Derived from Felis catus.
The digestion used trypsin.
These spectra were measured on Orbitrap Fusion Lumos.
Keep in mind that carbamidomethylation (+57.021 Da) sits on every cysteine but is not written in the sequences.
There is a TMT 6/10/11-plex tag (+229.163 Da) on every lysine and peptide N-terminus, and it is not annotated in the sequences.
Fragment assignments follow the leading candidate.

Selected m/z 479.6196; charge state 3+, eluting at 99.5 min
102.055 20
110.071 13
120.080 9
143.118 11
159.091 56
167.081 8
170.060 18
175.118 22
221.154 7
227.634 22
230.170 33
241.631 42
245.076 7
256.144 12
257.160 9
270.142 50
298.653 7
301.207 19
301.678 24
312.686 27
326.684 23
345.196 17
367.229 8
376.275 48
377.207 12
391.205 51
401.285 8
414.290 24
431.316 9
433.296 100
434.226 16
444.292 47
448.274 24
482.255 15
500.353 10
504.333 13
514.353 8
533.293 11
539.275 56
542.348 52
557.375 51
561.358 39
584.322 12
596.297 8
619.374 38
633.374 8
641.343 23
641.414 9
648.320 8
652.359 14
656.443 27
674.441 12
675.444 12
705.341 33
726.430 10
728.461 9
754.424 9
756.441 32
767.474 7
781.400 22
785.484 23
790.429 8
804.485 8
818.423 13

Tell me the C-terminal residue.
R, that is, arginine.

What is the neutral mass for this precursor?
By the relation M = (m/z − 1.00728) × 3, M is 1435.837 Da.

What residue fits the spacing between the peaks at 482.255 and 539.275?
The separation is 57.020, consistent with glycine (G) at residue mass 57.021.

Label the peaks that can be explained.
[(175.118, "y1 +R"), (444.292, "y4 +GLV"), (557.375, "y5 +L"), (656.443, "y6 +V"), (785.484, "y7 +E"), (345.196, "b1 +D"), (482.255, "b2 +H"), (241.631, "b2²⁺"), (539.275, "b3 +G"), (270.142, "b3²⁺"), (652.359, "b4 +L"), (326.684, "b4²⁺"), (781.400, "b5 +E"), (391.205, "b5²⁺"), (257.160, "y2-NH3"), (767.474, "y7-H2O"), (102.055, "imm(E)"), (110.071, "imm(H)"), (230.170, "whole tag")]

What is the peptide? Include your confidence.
{"DHGLEVLGLVR": "99%"}

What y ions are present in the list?
y1, y4, y5, y6 and y7.

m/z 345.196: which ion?
Peak m/z 345.196 -> b1: the first residue (D), charge 1+.